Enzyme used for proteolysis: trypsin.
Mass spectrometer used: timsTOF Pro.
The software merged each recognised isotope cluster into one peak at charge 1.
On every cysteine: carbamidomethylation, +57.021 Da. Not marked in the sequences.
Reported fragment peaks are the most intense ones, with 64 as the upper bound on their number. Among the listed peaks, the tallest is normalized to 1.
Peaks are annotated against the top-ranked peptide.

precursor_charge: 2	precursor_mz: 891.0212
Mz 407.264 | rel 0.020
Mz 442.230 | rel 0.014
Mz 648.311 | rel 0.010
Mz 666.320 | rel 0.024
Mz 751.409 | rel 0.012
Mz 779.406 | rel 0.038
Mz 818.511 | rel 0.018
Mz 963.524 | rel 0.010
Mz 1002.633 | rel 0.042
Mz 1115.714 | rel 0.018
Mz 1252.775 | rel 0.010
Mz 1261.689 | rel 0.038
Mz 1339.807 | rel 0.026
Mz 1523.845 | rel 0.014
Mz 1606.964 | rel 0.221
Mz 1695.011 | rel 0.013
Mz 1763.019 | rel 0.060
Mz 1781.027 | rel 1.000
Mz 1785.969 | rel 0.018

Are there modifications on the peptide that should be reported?
No, there is none to report.

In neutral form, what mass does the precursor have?
That works out to 1780.028 Da: (m/z − 1.00728) × 2.

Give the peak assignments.
1781.027: p
1606.964: y15
1002.633: y9
779.406: b8
1261.689: b13
1339.807: y12
666.320: b7
407.264: y3
818.511: y7
1115.714: y10
442.230: b5
751.409: a8
648.311: b7-H2O
963.524: b10
1252.775: y11

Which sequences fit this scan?
1) SSPGLSHILAALNIFLK: almost certain

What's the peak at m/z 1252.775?
The peak at m/z 1252.775 is assigned to y11, which represents the last 11 residues (HILAALNIFLK), charge 1+.